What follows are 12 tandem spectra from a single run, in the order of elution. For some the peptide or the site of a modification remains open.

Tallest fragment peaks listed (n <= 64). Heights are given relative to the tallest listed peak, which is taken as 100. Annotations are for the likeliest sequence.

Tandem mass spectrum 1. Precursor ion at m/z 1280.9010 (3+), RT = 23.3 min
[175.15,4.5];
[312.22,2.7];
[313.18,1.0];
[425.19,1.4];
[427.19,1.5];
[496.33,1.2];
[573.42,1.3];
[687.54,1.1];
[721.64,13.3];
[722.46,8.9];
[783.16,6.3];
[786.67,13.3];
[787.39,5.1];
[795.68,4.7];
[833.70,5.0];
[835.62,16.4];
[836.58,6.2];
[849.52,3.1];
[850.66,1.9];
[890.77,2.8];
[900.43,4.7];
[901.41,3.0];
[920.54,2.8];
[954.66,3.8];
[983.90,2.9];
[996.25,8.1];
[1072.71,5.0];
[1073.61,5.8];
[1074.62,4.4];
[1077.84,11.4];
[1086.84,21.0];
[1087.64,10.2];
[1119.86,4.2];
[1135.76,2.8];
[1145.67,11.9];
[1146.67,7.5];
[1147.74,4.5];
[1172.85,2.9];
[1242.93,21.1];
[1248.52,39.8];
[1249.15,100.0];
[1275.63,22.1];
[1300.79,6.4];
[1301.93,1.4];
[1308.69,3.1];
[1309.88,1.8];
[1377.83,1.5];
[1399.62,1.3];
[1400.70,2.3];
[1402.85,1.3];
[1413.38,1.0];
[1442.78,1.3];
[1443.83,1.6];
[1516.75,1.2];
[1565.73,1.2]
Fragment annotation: y2 at 312.22, y4 at 496.33, y6 at 721.64, y7 at 849.52, y8 at 920.54, y10 at 1145.67, y14++ at 835.62, b8 at 900.43, b13 at 1399.62, b17++ at 954.66, b19++ at 1086.84, y12-H3PO4 at 1377.83, y14-H3PO4++ at 786.67, y20-H3PO4++ at 1172.85, b18-H2O++ at 996.25, b19-H2O++ or b19-NH3++ at 1077.84, precursor-H3PO4+++ at 1248.52, y7 13C at 850.66, b8 13C at 901.41, y10 13C at 1146.67
Proposed peptide: SSEPVREDSSGMHHENQTYPPYS(ph)PQAQPQAIHR (good)
Monoisotopic mass: 3839.6748 Da
Explained intensity: 40%
Observed mass: 3839.681 Da

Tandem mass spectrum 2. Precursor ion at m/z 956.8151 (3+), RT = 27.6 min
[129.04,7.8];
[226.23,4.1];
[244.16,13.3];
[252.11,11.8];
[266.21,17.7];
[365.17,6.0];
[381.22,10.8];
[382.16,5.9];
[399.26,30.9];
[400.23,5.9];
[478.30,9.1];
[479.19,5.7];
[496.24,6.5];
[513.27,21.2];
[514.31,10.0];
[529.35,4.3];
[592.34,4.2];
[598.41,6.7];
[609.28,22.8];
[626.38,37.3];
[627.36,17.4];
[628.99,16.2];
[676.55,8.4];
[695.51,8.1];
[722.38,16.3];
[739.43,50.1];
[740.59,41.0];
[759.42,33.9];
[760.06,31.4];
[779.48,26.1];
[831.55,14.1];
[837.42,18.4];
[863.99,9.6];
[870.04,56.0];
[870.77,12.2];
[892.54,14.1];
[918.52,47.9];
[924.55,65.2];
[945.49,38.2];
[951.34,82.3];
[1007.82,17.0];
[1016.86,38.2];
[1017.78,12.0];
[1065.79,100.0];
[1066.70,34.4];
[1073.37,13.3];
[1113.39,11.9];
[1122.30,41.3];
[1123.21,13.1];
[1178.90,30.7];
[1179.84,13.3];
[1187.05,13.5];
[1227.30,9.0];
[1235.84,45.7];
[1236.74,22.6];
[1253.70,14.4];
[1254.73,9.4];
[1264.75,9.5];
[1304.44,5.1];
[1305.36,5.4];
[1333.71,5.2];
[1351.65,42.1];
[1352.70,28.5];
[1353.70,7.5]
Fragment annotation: y2 at 244.16, y5 at 609.28, y12 at 1351.65, y12++ at 676.55, y19++ at 1065.79, y20++ at 1122.30, y21++ at 1178.90, y22++ at 1235.84, y23+++ at 870.04, b3 at 399.26, b4 at 513.27, b5 at 626.38, b6 at 739.43, b12++ at 695.51, b13++ at 759.42, y2-H2O at 226.23, y5-NH3 at 592.34, y12-H3PO4 at 1253.70, y12-H2O at 1333.71, y20-H3PO4++ at 1073.37, b3-H2O at 381.22, b4-NH3 at 496.24, b6-NH3 at 722.38, a5 at 598.41, y18++ or y19-H3PO4++ at 1016.86, precursor-H3PO4+++ at 924.55, b3 13C at 400.23, b5 13C at 627.36, y12 13C at 1352.70
Proposed peptide: FNHNLLPSETVHKPELSSKTPTS(ph)PK (speculative); else FNHNLLPSETVHKPELSSKT(ph)PTSPK (speculative); else FNHNLLPSETVHKPELSS(ph)KTPTSPK (speculative); else FNHNLLPSETVHKPELS(ph)SKTPTSPK (speculative)
The doubt is over which residue is modified.
Observed mass: 2867.423 Da

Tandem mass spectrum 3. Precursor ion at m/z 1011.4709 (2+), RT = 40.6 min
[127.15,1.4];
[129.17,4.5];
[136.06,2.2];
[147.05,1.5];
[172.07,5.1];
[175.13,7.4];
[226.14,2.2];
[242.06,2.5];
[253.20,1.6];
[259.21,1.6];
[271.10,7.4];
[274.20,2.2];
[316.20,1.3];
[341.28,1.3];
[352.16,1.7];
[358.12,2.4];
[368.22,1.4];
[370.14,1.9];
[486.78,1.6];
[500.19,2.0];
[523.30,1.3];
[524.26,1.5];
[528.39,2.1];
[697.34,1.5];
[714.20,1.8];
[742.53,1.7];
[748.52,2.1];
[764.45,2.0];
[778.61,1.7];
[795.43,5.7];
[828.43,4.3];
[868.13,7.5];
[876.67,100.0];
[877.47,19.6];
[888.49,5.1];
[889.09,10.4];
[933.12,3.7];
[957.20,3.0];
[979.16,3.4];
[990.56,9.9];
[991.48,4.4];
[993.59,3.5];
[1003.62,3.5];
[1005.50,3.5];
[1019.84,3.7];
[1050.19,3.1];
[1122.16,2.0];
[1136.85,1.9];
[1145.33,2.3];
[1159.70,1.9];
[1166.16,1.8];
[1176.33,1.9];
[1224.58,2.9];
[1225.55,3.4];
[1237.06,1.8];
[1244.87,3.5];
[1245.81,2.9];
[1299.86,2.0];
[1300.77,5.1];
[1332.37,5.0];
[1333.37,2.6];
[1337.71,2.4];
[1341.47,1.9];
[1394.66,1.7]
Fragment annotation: y1 at 175.13, y4 at 523.30, y7 at 795.43, y11 at 1224.58, y12 at 1337.71, y16++ at 876.67, b2 at 172.07, b3 at 271.10, immonium Y at 136.06
Proposed peptide: NGVPPYGLGEQN(deam)GTNGYQR (fair); else NGVPPYGLGEQ(deam)NGTNGYQR (speculative); else NGVPPYGLGEQNGTN(deam)GYQR (speculative)
The doubt is over which residue is modified.
Observed mass: 2020.927 Da

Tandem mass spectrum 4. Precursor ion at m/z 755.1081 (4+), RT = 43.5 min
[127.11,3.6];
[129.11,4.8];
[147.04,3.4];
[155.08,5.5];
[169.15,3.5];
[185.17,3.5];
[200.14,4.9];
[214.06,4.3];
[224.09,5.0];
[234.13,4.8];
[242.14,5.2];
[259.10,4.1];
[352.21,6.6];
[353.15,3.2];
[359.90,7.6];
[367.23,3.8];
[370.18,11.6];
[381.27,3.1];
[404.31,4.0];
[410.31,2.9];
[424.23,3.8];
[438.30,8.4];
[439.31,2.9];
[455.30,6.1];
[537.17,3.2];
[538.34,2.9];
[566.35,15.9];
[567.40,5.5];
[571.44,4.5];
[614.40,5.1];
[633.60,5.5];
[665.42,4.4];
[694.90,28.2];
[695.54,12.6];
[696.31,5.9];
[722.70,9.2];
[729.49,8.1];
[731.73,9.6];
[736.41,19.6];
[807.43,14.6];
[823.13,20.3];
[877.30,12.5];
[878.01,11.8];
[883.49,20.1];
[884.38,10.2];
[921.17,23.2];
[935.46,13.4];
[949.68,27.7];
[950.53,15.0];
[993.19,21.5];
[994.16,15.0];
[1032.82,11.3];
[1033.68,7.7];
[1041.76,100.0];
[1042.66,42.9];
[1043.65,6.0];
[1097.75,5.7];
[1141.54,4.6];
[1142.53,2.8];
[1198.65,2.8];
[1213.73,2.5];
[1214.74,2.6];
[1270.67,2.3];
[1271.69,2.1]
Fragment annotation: y1 at 147.04, y2 at 234.13, y3 at 381.27, y10 at 1141.54, y10++ at 571.44, y11 at 1270.67, y14++ at 823.13, y16++ at 921.17, y17++ at 949.68, y18++ at 993.19, y19++ at 1041.76, y19+++ at 694.90, y25+++ at 883.49, b2 at 155.08, b3 at 242.14, b4 at 370.18, b7 at 665.42, b8 at 736.41, b9 at 807.43, b10 at 935.46, y1-H2O at 129.11, b3-H2O at 224.09, b4-H2O at 352.21, a2 at 127.11, a3 at 214.06, y10 13C at 1142.53, y11 13C at 1271.69
Proposed peptide: GPSQPPTAAQPSGPVNMEETRPEGGYFSK at M+1 (good)
Monoisotopic mass: 3015.4032 Da
Explained intensity: 56%
Observed mass: 3016.403 Da (M+1 peak)

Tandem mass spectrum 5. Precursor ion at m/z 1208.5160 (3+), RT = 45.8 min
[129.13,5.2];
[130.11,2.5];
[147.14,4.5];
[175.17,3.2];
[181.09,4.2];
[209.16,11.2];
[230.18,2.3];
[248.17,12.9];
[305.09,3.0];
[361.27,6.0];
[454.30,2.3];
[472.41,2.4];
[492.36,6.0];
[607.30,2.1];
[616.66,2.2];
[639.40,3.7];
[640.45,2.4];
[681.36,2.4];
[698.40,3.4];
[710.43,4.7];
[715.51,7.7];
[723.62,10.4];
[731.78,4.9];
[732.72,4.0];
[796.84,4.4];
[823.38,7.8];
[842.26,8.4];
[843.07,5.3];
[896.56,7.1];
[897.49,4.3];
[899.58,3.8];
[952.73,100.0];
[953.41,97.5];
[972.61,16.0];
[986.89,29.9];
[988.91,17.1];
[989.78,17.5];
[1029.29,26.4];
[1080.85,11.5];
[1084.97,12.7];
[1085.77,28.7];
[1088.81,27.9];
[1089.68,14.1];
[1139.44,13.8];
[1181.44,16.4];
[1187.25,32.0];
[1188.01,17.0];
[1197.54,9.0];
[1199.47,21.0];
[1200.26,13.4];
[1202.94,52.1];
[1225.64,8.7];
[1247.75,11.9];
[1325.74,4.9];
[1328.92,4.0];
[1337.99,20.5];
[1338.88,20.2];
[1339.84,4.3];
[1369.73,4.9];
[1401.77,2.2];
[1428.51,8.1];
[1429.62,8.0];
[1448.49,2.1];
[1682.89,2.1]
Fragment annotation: y1 at 147.14, y2 at 248.17, y3 at 361.27, y4 at 492.36, y5 at 639.40, y6 at 710.43, y7 at 823.38, y11 at 1225.64, y14++ at 796.84, y17++ at 953.41, y23++ at 1247.75, b2 at 209.16, b4 at 454.30, b20++ at 1080.85, y1-H2O at 129.13, y2-H2O at 230.18, b3-H2O at 305.09, b17-H2O++ at 899.58, y20++ or b30+++ at 1088.81, y21++ or y31+++ at 1139.44, precursor-H2O+++ at 1202.94
Proposed peptide: HANMNM(ox)NEDGESTPSSPSEEHTATDN(deam)IAFMITK (tentative); else HANM(ox)NMNEDGESTPSSPSEEHTATDN(deam)IAFMITK (speculative); else HANM(ox)NMNEDGESTPSSPSEEHTATDNIAFMITK at M+1 (speculative)
Observed mass: 3622.526 Da

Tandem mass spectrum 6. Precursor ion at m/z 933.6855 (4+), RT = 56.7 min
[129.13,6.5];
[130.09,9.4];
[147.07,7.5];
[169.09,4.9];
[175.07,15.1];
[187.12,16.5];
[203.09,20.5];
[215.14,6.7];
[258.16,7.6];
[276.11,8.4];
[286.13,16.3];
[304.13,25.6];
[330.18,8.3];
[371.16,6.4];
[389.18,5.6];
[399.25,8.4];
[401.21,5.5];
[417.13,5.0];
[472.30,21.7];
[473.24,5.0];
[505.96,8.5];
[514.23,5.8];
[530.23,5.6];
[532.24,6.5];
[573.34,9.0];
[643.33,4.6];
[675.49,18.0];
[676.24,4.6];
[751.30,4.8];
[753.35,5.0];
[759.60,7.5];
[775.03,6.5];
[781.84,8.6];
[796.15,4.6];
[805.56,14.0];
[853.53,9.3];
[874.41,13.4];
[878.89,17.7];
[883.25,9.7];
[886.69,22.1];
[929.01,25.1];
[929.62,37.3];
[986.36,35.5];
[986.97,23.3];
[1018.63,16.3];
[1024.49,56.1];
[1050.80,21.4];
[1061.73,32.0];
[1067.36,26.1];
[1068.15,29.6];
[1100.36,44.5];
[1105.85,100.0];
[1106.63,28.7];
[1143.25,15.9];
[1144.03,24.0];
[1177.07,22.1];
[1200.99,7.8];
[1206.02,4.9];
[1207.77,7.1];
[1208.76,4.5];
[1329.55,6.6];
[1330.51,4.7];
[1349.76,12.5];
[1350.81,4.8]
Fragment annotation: y1 at 147.07, y4 at 472.30, y5 at 573.34, y7 at 759.60, y9++ at 505.96, y12 at 1349.76, y12++ at 675.49, y19++ at 1050.80, y21+++ at 781.84, y22++ at 1207.77, y22+++ at 805.56, y24++ at 1329.55, y24+++ at 886.69, y27+++ at 986.36, y28+++ at 1024.49, y30+++ at 1105.85, y31+++ at 1143.25, y32+++ at 1177.07, b2 at 203.09, b3 at 304.13, b4 at 417.13, b5 at 532.24, y1-H2O at 129.13, y1-NH3 at 130.09, y2-H2O at 258.16, b3-H2O at 286.13, b4-H2O at 399.25, b5-H2O at 514.23, a2 at 175.07, a4 at 389.18, y2 or a3 at 276.11, precursor-H2O++++ at 929.01, y4 13C at 473.24, y12 13C at 1350.81
Proposed peptide: MATLDENGNQNEASRPGFAFCQPLEHNSVTPVEK at M+1 (speculative); else MATLDENGNQNEASRPGFAFCQPLEHN(deam)SVTPVEK (speculative); else MATLDEN(deam)GNQNEASRPGFAFCQPLEHNSVTPVEK (speculative); else MATLDENGNQN(deam)EASRPGFAFCQPLEHNSVTPVEK (speculative)
Observed mass: 3730.713 Da (M+1 peak)

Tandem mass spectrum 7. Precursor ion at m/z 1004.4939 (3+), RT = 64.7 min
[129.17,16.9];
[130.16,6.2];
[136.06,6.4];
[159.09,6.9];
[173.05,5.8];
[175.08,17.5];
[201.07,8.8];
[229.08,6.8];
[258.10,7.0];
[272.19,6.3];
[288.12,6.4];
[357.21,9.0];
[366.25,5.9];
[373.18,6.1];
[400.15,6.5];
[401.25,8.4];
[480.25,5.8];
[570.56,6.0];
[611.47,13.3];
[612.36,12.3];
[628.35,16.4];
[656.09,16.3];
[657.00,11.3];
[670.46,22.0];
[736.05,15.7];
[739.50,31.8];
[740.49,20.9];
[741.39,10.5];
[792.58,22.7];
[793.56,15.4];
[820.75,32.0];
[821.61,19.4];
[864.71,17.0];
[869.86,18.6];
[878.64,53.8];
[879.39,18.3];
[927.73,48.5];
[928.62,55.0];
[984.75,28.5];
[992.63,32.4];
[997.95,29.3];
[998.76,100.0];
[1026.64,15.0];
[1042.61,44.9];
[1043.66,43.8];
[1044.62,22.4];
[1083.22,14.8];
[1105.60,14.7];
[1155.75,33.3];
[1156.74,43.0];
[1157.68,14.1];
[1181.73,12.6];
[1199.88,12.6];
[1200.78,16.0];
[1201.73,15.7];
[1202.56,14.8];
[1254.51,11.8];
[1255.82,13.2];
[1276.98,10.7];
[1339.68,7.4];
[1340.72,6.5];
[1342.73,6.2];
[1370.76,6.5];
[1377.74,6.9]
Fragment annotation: y1 at 175.08, y2 at 288.12, y3 at 401.25, y3++ at 201.07, y4++ at 258.10, y5 at 611.47, y6 at 739.50, y9 at 1042.61, y10 at 1155.75, y11 at 1254.51, b7++ at 373.18, b16++ at 878.64, b17++ at 928.62, b22++ at 1200.78, b16-H2O++ at 869.86, b19-H2O++ at 1026.64
Proposed peptide: CLDGQPMKCNLHMNGNVITSDQPILLR at M+1 (tentative); else CLDGQPMKCNLHMNGNVITSDQ(deam)PILLR (speculative); else CLDGQPMKCNLHMN(deam)GNVITSDQPILLR (speculative)
Observed mass: 3010.460 Da (M+1 peak)

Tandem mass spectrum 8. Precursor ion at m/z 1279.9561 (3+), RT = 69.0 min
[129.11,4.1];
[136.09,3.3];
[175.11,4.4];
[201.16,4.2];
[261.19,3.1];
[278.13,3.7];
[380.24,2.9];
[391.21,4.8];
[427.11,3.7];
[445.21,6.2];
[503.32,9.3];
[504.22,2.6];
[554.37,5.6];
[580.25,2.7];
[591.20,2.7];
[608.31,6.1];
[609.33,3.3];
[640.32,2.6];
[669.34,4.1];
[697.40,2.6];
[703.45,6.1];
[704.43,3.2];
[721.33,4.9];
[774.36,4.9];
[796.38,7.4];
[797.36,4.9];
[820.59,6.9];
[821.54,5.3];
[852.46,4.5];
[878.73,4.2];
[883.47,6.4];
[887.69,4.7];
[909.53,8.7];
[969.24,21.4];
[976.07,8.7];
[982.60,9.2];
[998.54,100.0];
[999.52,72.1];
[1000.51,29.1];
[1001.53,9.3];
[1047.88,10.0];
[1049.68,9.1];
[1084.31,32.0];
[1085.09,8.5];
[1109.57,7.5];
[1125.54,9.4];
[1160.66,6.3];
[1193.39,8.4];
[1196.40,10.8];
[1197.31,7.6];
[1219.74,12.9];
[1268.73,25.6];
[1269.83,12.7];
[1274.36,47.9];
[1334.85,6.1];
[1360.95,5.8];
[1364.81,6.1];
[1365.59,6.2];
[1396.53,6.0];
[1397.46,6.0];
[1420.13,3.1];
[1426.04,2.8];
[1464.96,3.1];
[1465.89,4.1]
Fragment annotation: y1 at 175.11, y4 at 503.32, y16++ at 969.24, y20++ at 1196.40, y23++ at 1360.95, y24++ at 1396.53, y25++ at 1464.96, y28+++ at 1084.31, y31+++ at 1193.39, b2 at 261.19, b7 at 796.38, b8 at 909.53, a6 at 697.40, y4 13C at 504.22, b7 13C at 797.36
Proposed peptide: MEIVDHALHALTDEVIIPHSGWEREPNEDCKPR at M+1 (tentative); else MEIVDHALHALTDEVIIPHSGWEREPN(deam)EDCKPR (speculative)
Deamidation and a 13C precursor both add about 1 Da.
Observed mass: 3836.846 Da (M+1 peak)

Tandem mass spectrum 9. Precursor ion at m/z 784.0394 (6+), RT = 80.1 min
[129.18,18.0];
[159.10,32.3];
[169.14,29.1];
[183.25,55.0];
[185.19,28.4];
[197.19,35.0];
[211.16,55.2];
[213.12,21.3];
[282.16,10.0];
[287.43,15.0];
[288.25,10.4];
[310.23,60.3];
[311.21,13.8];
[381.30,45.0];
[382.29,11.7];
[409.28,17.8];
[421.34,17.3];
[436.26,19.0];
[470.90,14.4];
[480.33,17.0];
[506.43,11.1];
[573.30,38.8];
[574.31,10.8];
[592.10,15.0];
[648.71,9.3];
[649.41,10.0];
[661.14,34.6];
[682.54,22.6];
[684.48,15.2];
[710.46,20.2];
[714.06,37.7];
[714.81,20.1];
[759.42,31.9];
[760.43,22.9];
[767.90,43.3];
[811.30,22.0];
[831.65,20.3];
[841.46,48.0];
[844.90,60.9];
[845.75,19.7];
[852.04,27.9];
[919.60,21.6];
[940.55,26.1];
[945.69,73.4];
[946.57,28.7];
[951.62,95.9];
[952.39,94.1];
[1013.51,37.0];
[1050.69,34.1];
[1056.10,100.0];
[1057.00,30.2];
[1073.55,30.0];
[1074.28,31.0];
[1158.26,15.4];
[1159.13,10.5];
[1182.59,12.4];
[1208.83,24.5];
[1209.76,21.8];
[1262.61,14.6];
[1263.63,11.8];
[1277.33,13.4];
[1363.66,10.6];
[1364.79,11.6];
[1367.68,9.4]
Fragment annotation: y3 at 436.26, y4 at 573.30, y4++ at 287.43, y5 at 759.42, y8 at 1262.61, y9 at 1363.66, y9++ at 682.54, y17++ at 1158.26, y19++ at 1277.33, y19+++ at 852.04, y22+++ at 951.62, y24+++ at 1013.51, b2 at 197.19, b3 at 310.23, b4 at 409.28, b5 at 480.33, b12++ at 661.14, b13++ at 710.46, b15++ at 831.65, b20++ at 1073.55, a2 at 169.14, a4 at 381.30, immonium W at 159.10, y4 13C at 574.31, y8 13C at 1263.63
Proposed peptide: VPLVAPEDLRDDVIENAPTTHTEEYSGEEKTWMWWHNFR at M+1 (fair); else VPLVAPEDLRDDVIEN(deam)APTTHTEEYSGEEKTWMWWHNFR (speculative)
Observed mass: 4698.193 Da (M+1 peak)

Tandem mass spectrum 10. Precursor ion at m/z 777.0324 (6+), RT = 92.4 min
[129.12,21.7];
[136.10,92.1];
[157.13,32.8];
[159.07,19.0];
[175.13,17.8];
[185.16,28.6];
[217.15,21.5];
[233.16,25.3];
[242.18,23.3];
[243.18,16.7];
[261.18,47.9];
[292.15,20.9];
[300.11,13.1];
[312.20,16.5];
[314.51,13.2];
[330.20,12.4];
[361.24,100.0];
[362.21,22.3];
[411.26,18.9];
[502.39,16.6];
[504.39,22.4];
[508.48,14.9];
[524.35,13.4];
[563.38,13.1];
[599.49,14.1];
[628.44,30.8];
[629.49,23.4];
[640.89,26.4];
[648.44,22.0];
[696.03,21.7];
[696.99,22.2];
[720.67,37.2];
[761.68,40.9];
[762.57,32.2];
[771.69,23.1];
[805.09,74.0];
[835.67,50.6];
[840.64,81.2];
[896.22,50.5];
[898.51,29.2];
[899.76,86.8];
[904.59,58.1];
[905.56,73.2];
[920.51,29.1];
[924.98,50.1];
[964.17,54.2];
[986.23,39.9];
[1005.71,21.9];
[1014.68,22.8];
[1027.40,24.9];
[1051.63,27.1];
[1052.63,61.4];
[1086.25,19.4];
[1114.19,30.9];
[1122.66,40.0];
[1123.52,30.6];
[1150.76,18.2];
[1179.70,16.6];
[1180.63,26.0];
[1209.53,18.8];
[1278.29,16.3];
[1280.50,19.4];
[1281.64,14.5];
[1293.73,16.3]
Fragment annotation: y1 at 175.13, y2 at 361.24, y4 at 563.38, y7 at 898.51, y9 at 1122.66, y10 at 1209.53, y11 at 1280.50, y11++ at 640.89, y15++ at 840.64, y16++ at 904.59, y17++ at 986.23, y19++ at 1086.25, y20++ at 1150.76, b2 at 185.16, b4 at 411.26, b5 at 524.35, b12++ at 720.67, b14++ at 835.67, b15++ at 899.76, b16++ at 964.17, b17++ at 1014.68, b23+++ at 896.22, b22-H2O++ at 1278.29, a2 or y1-H2O at 157.13, y13++ or y20-H2O+++ at 761.68, y14++ or y21+++ at 805.09, immonium Y at 136.10, immonium W at 159.07, y2 13C at 362.21, y9 13C at 1123.52, y11 13C at 1281.64
Proposed peptide: SPILLHPHWDQDTEQETSELESLYQASLQASSHTAYSDWR at M+1 (fair)
Observed mass: 4656.151 Da (M+1 peak)

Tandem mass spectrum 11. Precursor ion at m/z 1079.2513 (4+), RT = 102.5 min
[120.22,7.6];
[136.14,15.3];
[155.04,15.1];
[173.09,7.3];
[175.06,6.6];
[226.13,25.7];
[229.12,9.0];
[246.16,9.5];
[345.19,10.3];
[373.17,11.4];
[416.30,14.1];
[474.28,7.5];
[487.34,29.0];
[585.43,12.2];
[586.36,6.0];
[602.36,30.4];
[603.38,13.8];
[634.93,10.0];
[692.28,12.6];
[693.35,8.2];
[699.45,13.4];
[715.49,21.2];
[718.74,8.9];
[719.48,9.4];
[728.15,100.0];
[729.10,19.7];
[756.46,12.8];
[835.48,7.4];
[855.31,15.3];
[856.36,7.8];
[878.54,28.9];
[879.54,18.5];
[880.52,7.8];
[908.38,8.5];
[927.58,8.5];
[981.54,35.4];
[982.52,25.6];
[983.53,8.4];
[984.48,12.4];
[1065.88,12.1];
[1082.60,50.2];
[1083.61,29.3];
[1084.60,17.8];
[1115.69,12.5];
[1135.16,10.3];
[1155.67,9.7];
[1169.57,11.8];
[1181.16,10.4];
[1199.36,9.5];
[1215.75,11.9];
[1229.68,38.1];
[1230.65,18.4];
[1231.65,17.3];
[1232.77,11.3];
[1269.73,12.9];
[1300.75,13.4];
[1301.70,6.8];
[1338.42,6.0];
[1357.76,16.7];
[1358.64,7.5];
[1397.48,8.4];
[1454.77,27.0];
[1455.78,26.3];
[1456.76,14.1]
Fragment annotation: y1 at 175.06, y2 at 246.16, y4 at 416.30, y5 at 487.34, y6 at 602.36, y7 at 715.49, y8 at 878.54, y9 at 981.54, y10 at 1082.60, y11 at 1229.68, y12 at 1300.75, y13 at 1357.76, y14 at 1454.77, y14++ at 728.15, b6 at 692.28, b7 at 855.31, b8 at 984.48, b10 at 1169.57, b11++ at 634.93, b12++ at 699.45, b17++ at 927.58, b20++ at 1115.69, y2-NH3 at 229.12, b10++ or y6-NH3 at 585.43, immonium Y at 136.14, y6 13C at 603.38, b7 13C at 856.36, y8 13C at 879.54, y9 13C at 982.52, y10 13C at 1083.61, y12 13C at 1301.70, y13 13C at 1358.64, y14 13C at 1455.78
Proposed peptide: FGMDKIYEGQVEVNGGEYNVESIDGQPGAFTCYLDAGLAR at M+1 (good)
Monoisotopic mass: 4311.9729 Da
Explained intensity: 66%
Observed mass: 4312.976 Da (M+1 peak)

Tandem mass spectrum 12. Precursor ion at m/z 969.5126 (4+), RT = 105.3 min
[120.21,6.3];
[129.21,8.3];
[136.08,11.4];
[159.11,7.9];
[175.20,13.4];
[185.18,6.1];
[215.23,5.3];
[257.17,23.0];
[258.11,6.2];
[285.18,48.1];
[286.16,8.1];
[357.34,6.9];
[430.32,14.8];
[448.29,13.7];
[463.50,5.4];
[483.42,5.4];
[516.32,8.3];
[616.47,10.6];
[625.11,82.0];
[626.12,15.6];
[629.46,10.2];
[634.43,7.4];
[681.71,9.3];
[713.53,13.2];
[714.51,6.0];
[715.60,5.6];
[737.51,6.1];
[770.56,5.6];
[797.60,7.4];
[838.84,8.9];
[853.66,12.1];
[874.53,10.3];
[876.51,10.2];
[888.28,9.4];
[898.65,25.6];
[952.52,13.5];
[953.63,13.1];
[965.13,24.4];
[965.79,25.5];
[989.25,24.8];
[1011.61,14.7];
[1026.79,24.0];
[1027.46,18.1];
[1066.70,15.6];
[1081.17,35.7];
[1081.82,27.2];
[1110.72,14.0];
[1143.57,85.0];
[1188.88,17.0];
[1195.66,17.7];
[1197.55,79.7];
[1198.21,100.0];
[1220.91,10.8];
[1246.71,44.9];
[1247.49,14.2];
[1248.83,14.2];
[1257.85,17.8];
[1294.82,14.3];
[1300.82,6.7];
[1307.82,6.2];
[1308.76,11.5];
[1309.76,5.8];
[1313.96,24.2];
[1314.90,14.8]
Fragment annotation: y1 at 175.20, y5 at 616.47, y6 at 713.53, y6++ at 357.34, y8++ at 463.50, y11 at 1248.83, y11++ at 625.11, y12++ at 681.71, y15++ at 888.28, y22+++ at 874.53, y25+++ at 989.25, y26+++ at 1026.79, y27+++ at 1081.17, y29+++ at 1197.55, y30+++ at 1246.71, b2 at 285.18, b3 at 448.29, b4 at 634.43, b7 at 1011.61, b18++ at 1188.88, b20++ at 1313.96, b27+++ at 1110.72, b3-H2O at 430.32, a2 at 257.17, precursor-H2O++++ at 965.13, immonium F at 120.21, immonium Y at 136.08, immonium W at 159.11, y6 13C at 714.51
Proposed peptide: HFYWYLTNEGIQYLRDYLHLPPEIVPATLRR at M+1 (fair); else HFYWYLTN(deam)EGIQYLRDYLHLPPEIVPATLRR (speculative)
Deamidation and a 13C precursor both add about 1 Da.
Observed mass: 3874.021 Da (M+1 peak)

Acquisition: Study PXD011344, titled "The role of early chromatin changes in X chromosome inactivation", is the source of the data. The sample was obtained from Mus musculus. Nuclear extracts, anti-FLAG M2 magnetic bead IP, on-bead trypsin/LysC digestion, C18 StageTip desalting; nano-LC on 50 cm C18 column, 100 min gradient, Orbitrap Fusion with HCD fragmentation and ion trap MS2; label-free quantification. The sample: strain: TX1072 female embryonic stem cell line or derived clone; material: embryonic stem cell nuclear extract; extract: anti-FLAG immunoprecipitation, on-bead digest. For digestion, trypsin was used. Precursors were fragmented using HCD; instrument: Orbitrap Fusion. Expect fragment mass errors of up to 0.5 m/z.